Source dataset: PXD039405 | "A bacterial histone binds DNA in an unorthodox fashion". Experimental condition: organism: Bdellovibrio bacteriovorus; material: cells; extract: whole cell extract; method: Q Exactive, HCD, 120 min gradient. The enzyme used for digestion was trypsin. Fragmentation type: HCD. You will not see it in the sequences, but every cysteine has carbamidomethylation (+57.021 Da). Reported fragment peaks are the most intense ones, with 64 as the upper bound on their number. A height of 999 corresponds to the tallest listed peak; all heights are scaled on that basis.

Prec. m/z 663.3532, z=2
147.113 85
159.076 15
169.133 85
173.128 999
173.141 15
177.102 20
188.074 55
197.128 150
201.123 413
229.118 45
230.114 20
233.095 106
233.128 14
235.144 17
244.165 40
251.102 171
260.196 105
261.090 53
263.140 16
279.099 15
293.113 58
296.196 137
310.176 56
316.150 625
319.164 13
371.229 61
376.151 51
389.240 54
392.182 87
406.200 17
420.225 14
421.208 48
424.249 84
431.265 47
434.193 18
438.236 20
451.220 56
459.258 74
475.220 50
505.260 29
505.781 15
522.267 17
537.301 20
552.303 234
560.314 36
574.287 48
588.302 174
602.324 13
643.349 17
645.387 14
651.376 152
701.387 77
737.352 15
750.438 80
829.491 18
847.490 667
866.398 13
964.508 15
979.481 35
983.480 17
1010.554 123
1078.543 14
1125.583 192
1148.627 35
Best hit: SLDYPVVYELK [99%]
Mods: none | Elemental formula: C63H96N12O19 | Intensity explained: 84% | Bond coverage: 9 of 10 | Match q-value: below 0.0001 | Protein: Phenylalanine--tRNA ligase beta subunit (pheT, Q6MMJ1) | Species: Bdellovibrio bacteriovorus | Neutral mass: 1324.692 Da | Residues the ladder does not order: S1-L2
Peak assignments:
- 173.13: a2
- 847.49: y7
- 316.15: b3
- 201.12: b2
- 552.30: y4
- 1125.58: y9
- 588.30: internal PVVYE
- 251.10: internal DY-CO
- 651.38: y5
- 197.13: internal PV
- 296.20: internal PVV
- 1010.55: y8
- 260.20: y2
- 392.18: internal LDY
- 147.11: y1
- 169.13: internal PV-CO
- 424.25: y7^2
- 750.44: y6
- 701.39: internal PVVYEL
- 459.26: internal YPVV
- 371.23: y3-H2O
- 293.11: internal YE
- 389.24: y3
- 376.15: internal DYP
- 475.22: internal DYPV
- 229.12: internal LD
- 406.20: internal YEL
- 235.14: internal VY-CO
- 263.14: internal VY
- 279.10: internal DY
- 505.78: y8^2
Apparently also in the isolation window: MEELEAHAIENAIVQYK/3 at m/z 663.33, with b2 261.09, y2 310.18, y3 438.24, y4 537.30, y8 964.51, y10 1148.63